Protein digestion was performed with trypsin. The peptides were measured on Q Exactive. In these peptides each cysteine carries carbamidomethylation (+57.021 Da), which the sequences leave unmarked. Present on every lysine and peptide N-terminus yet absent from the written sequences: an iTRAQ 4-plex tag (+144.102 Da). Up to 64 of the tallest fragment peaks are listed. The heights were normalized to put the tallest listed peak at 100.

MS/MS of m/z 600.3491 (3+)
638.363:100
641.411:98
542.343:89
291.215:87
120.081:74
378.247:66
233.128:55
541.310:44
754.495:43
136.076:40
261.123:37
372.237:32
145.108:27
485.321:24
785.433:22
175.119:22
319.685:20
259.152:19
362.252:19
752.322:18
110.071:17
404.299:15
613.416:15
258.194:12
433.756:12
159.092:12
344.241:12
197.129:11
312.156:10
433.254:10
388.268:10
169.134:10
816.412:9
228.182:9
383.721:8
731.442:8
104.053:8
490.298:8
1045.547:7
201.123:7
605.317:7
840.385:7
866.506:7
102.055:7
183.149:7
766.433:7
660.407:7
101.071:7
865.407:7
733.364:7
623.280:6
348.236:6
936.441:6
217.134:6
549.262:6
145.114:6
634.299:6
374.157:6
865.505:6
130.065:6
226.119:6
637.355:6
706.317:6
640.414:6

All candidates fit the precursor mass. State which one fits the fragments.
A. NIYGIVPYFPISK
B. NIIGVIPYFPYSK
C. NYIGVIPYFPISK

Option B. Matched b and y fragment ions: 4 for A, 13 for B and 3 for C.

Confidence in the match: 0.99
Annotated peaks:
120.08 → Imm-F
136.08 → Imm-Y
145.11 → tag ion
233.13 → internal PY-CO
259.15 → b1
261.12 → internal PY
291.22 → y1
319.69 → y4++
344.24 → a2
372.24 → b2
378.25 → y2
485.32 → b3
541.31 → y3
542.34 → b4
613.42 → a5
638.36 → y4
641.41 → b5
754.50 → b6
785.43 → y5
1045.55 → y7